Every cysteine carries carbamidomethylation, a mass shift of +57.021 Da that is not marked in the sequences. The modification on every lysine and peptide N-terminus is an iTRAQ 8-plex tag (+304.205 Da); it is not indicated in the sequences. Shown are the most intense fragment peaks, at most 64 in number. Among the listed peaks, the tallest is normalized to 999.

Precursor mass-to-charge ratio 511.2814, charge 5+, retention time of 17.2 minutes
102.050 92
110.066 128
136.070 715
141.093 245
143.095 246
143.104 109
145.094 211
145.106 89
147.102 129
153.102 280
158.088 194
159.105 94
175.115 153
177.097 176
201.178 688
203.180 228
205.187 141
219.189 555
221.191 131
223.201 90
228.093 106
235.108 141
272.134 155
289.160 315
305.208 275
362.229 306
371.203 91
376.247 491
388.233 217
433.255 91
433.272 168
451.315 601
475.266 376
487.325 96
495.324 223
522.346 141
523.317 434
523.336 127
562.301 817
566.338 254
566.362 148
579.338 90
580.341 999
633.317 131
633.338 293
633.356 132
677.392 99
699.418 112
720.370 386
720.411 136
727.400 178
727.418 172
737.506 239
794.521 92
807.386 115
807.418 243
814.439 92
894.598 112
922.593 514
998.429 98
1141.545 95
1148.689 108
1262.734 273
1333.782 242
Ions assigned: 451.315 y_1 | 566.338 y_2 | 737.506 b_1 | 794.521 b_2 | 922.593 b_3 | 1148.689 b_5 | 1262.734 b_6 | 1333.782 b_7 | 807.386 y_11-NH3^2 | 894.598 a_3
Peptide call: KGQPENAVYDFEDK 99%
Modified residues: only the fixed ones
Precursor mass error: +0.8 ppm
Explained intensity: 17%
Bonds covered: 8 of 13
Precursor neutral mass: 2551.371 Da
Order not fixed by the main ion series: P4-E5, V8-E12

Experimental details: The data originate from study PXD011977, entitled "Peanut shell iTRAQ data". The sample comes from Arachis hypogaea. Sample conditions: run type: fraction series; material: shell; extract: high-pH reversed-phase peptide fraction; itraq channels: mixed treatment conditions. Cleavage enzyme: trypsin. The instrument was TripleTOF 5600.